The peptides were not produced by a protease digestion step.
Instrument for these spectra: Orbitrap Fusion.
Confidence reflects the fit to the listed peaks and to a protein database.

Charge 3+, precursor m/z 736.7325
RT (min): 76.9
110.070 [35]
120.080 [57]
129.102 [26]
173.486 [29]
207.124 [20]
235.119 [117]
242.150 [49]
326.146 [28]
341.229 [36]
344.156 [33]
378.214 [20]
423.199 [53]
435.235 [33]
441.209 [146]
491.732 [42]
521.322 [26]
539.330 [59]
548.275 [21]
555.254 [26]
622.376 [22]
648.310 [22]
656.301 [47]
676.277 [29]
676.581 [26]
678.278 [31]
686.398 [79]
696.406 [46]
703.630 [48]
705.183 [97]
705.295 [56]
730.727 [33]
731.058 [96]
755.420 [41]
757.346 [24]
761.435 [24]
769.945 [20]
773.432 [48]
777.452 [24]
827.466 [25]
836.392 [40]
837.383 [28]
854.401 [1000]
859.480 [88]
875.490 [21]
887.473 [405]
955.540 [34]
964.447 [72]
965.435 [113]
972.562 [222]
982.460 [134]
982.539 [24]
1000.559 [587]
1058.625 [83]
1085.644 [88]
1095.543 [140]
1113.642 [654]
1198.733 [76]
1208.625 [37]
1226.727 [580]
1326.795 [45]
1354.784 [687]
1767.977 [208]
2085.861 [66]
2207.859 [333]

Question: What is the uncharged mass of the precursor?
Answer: 2207.176 Da = 3 × (m/z − 1.00728).

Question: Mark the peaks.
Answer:
m/z 344.156: y3 +HTS
m/z 441.209: y4 +P
m/z 555.254: y5 +N
m/z 656.301: y6 +T
m/z 757.346: y7 +T
m/z 854.401: y8 +P
m/z 982.460: y9 +Q
m/z 491.732: y9++
m/z 1095.543: y10 +L
m/z 548.275: y10++
m/z 1208.625: y11 +L
m/z 341.229: b3 +RLA
m/z 539.330: b5 +PT
m/z 686.398: b6 +F
m/z 773.432: b7 +S
m/z 887.473: b8 +N
m/z 1000.559: b9 +L
m/z 1113.642: b10 +L
m/z 1226.727: b11 +L
m/z 1354.784: b12 +Q
m/z 827.466: b15++ +PTT
m/z 1767.977: b16 +N
m/z 326.146: y3-H2O
m/z 423.199: y4-H2O
m/z 836.392: y8-H2O
m/z 964.447: y9-H2O
m/z 965.435: y9-NH3
m/z 521.322: b5-H2O
m/z 755.420: b7-H2O
m/z 378.214: b7-H2O++
m/z 435.235: b8-H2O++
m/z 982.539: b9-H2O
m/z 875.490: b16-H2O++
m/z 859.480: a8
m/z 972.562: a9
m/z 1085.644: a10
m/z 1198.733: a11
m/z 1326.795: a12
m/z 730.727: parent-H2O+++
m/z 731.058: parent-NH3+++
m/z 207.124: internal PH-CO
m/z 235.119: internal PH
m/z 242.150: internal LQ
m/z 648.310: internal PTTNPH
m/z 110.070: Imm-H
m/z 120.080: Imm-F

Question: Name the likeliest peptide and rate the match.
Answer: RLAPTFSNLLLQPTTNPHTS
How sure: firm, 99%